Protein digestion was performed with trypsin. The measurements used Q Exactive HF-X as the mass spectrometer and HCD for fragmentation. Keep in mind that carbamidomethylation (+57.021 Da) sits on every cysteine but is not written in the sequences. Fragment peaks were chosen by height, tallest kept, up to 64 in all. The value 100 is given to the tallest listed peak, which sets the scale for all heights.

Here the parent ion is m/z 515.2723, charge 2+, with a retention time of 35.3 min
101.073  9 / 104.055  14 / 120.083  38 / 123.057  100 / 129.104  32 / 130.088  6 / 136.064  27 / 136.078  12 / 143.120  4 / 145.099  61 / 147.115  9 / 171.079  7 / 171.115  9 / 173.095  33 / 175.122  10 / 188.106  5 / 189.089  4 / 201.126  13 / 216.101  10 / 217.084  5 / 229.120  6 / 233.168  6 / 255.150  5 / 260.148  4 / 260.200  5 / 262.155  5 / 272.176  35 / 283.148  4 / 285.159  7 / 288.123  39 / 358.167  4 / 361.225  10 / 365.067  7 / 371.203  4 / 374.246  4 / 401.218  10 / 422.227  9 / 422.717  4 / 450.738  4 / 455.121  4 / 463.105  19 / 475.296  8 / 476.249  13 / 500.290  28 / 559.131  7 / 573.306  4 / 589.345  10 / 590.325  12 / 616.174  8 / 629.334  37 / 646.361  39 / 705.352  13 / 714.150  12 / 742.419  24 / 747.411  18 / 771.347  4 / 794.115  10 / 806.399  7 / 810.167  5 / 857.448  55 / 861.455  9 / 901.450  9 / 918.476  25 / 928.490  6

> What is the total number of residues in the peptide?
Peptide length = 9 residues.

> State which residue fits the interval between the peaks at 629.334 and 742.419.
For a gap of 113.085, the match is leucine or isoleucine (L/I), with residue mass 113.084.

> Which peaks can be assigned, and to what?
175.122 y1, 272.176 y2, 401.218 y3, 500.290 y4, 629.334 y5, 742.419 y6, 857.448 y7, 928.490 y8, 173.095 b2, 288.123 b3, 255.150 y2-NH3, 145.099 a2, 358.167 int DLE

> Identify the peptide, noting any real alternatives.
#1 TADLEVEPR (confidence 0.99)